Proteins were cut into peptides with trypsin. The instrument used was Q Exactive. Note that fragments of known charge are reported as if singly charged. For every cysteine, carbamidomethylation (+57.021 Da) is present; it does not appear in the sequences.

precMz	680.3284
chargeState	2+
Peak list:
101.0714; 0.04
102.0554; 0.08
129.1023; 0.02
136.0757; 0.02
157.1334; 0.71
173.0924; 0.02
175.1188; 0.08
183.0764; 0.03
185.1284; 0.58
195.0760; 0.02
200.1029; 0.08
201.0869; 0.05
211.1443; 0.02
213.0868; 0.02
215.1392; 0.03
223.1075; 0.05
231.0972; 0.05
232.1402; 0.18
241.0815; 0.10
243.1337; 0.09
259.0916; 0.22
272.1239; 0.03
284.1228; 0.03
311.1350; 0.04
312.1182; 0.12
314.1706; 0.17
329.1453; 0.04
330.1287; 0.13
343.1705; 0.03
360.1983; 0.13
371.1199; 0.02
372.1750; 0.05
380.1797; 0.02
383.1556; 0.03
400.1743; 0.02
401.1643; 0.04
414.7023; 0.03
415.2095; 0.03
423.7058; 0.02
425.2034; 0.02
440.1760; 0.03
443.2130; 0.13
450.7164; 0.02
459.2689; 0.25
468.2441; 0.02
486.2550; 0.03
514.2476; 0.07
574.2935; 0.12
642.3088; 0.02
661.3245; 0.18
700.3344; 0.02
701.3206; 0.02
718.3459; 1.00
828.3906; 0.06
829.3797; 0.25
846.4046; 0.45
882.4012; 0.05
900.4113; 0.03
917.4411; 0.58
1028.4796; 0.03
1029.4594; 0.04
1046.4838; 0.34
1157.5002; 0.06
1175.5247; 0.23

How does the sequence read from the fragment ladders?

Precursor record: m/z 680.3284 | charge 2+ | neutral mass 1358.642 Da.

Reading from the C-terminal end, the y series starts at water plus a proton (19.018):
y1 175.1188: +156.1010 = R
y2 232.1402: +57.0214 = G
y3 360.1983: +128.0581 = Q
y4 459.2689: +99.0706 = V
y5 574.2935: +115.0246 = D
y6 661.3245: +87.0310 = S
y7 718.3459: +57.0214 = G
y8 846.4046: +128.0587 = Q
y9 917.4411: +71.0365 = A
y10 1046.4838: +129.0427 = E
y11 1175.5247: +129.0409 = E
Subtract the last y ion from the whole peptide (MH+): 184.12 = a gap consistent with A + L/I

b ladder (N-terminus first), start = proton (1.007):
b2 185.1284: +184.1211 = a gap consistent with A + L/I
b3 314.1706: +129.0422 = E
b4 443.2130: +129.0424 = E
b5 514.2476: +71.0346 = A
b6 642.3088: +128.0612 = Q

These singly charged ions give only part of the sequence: [184.1211 Da]EEAQGSDVQGR.

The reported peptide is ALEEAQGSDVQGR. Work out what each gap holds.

184.1211 = AL (calculated 184.121)
Calculated mass 1358.643 Da; observed 1358.642 Da.

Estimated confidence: confident, 99%
Assigned peaks: 101.0714 = imm Q, 102.0554 = imm E, 157.1334 = a2, 173.0924 = internal EA-CO, 175.1188 = y1, 183.0764 = internal EA-H2O, 185.1284 = b2, 200.1029 = internal AQ, 201.0869 = internal EA, 215.1392 = internal LE-CO, 231.0972 = internal EE-CO, 232.1402 = y2, 241.0815 = internal EE-H2O, 243.1337 = internal LE, 259.0916 = internal EE, 311.1350 = internal EAQ-H2O, 312.1182 = internal EEA-H2O, 314.1706 = b3, 329.1453 = internal EAQ, 330.1287 = internal EEA, 343.1705 = y3-NH3, 360.1983 = y3, 372.1750 = internal LEE, 414.7023 = y8-H2O²⁺, 423.7058 = y8²⁺, 425.2034 = b4-H2O, 443.2130 = b4, 459.2689 = y4, 486.2550 = a5, 514.2476 = b5, 574.2935 = y5, 642.3088 = b6, 661.3245 = y6, 700.3344 = y7-H2O, 701.3206 = y7-NH3, 718.3459 = y7, 828.3906 = y8-H2O, 829.3797 = y8-NH3, 846.4046 = y8, 900.4113 = y9-NH3, 917.4411 = y9, 1028.4796 = y10-H2O, 1029.4594 = y10-NH3, 1046.4838 = y10, 1175.5247 = y11